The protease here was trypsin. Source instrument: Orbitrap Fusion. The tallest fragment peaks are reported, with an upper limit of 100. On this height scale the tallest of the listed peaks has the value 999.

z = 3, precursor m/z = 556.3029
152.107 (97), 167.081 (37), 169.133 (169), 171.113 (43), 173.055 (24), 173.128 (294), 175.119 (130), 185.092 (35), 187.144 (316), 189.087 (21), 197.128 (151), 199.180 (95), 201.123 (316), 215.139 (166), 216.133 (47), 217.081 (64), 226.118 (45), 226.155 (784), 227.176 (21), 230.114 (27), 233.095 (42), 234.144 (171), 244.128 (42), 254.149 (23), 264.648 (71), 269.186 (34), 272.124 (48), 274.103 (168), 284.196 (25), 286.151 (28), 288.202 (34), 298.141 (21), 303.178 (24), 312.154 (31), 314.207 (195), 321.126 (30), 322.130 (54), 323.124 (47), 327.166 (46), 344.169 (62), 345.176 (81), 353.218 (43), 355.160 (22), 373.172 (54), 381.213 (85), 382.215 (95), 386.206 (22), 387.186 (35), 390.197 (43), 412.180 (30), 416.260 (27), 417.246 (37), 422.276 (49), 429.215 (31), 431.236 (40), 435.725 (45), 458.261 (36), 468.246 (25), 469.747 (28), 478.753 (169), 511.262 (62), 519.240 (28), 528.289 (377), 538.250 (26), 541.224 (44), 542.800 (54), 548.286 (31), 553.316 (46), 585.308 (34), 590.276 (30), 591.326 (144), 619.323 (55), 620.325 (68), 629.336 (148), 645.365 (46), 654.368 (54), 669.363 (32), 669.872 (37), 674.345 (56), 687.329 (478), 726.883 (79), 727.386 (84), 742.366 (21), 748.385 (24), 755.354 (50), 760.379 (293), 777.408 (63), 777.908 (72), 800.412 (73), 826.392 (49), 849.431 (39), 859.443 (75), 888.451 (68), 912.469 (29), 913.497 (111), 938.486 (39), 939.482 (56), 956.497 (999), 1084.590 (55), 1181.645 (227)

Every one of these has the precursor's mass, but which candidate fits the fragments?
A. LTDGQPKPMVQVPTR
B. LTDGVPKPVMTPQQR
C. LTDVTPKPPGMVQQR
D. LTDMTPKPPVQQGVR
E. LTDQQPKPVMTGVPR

Selected: B, LTDGVPKPVMTPQQR. Compare the matched b and y ions: 6 for A, 18 for B, 8 for C, 5 for D and 6 for E.

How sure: 99%
Peak labels: y8 956.497 | internal PK 226.155 | y4 528.289 | a2 187.144 | y6 760.379 | y10 1181.645 | y8^2 478.753 | internal TDG 274.103 | b2 215.139 | b2-H2O 197.128 | y5 629.336 | y10^2 591.326 | y1 175.119 | y13^2 isotope 727.386 | y13^2 726.883 | y7 859.443 | y14^2 isotope 777.908 | y4^2 264.648 | internal TD 217.081 | y14^2 777.408 | y4-NH3 511.262 | b13-NH3^2 674.345 | y9 1084.590 | internal TDGV 373.172 | y9^2 542.800 | internal PKPVMT 654.368 | internal VPKP 422.276 | internal DGV 272.124 | internal TPQ 327.166 | internal PKPVM 553.316 | internal PQ 226.118 | internal MT 233.095 | y3 431.236 | y8-H2O 938.486 | b4 387.186 | b3-H2O 312.154 | internal PVMT 429.215 | y8-H2O^2 469.747 | y2-NH3 286.151 | b5-H2O 468.246 | internal DG 173.055 | y2 303.178 | internal GVP 254.149 | internal TD-CO 189.087 | y6-H2O 742.366
Apparently also in the isolation window: GILAGEGTYTK, charge 2, m/z 555.29; its peaks: b2 171.113 | b3 284.196 | y7 755.354 | y8 826.392 | y9 939.482